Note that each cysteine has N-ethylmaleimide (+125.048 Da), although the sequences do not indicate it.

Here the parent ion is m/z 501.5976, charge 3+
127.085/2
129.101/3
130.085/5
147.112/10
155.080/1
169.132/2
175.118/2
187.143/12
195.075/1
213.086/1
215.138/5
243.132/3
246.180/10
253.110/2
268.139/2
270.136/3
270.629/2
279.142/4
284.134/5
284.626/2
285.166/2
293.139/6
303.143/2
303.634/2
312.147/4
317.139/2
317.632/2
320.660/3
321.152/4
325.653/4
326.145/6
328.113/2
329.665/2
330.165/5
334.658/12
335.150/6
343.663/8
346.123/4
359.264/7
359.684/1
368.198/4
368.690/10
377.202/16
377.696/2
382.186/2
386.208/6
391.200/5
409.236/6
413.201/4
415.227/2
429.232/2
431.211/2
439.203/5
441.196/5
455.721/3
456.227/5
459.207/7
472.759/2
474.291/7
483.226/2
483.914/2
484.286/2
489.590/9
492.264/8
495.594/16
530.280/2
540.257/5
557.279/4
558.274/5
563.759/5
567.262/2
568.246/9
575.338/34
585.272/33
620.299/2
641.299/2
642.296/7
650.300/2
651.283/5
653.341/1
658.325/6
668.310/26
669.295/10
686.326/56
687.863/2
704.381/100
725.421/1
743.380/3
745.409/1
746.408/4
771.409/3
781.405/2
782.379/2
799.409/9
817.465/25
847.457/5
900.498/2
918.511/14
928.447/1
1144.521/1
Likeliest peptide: QRNGETIETDLVK (99%)
PTMs: none
Chemical formula: C62H107N19O24
Calculated mass: 1501.7736 Da
Precursor mass error: -1.8 ppm
Bond coverage: 11 of 12
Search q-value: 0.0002
Precursor neutral mass: 1501.771 Da
Assigned peaks:
  129.101 y1-18
  130.085 y1-17
  147.112 y1
  187.143 int(TI-28)
  215.138 int(TI)
  243.132 int(IE)
  246.180 y2
  268.139 b2-17
  284.134 b5-18^2
  284.626 b5-17^2
  285.166 b2
  293.139 b5^2
  328.113 int(ETD-18)
  330.165 int(TDL)
  334.658 b6-18^2
  335.150 b6-17^2
  343.663 b6^2
  346.123 int(ETD)
  359.264 y3
  382.186 b3-17
  391.200 b7-18^2
  409.236 y7^2
  429.232 int(TDLV)
  439.203 b4-17
  455.721 b8-18^2
  456.227 b4
  459.207 int(IETD)
  474.291 y4
  495.594 precursor-18^3
  557.279 a5
  563.759 b10-18^2
  567.262 b5-18
  568.246 b5-17
  575.338 y5
  585.272 b5
  620.299 b11-18^2
  658.325 a6
  668.310 b6-18
  669.295 b6-17
  686.326 b6
  687.863 y12^2
  704.381 y6
  771.409 a7
  782.379 b7-17
  799.409 b7
  817.465 y7
  900.498 y8-18
  918.511 y8
  928.447 b8
  1144.521 b10

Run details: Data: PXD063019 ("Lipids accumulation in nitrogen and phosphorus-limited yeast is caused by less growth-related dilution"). Organisms in this study: Yarrowia lipolytica and Rhodotorula toruloides. Protease used: trypsin. Fragment ions were generated by HCD.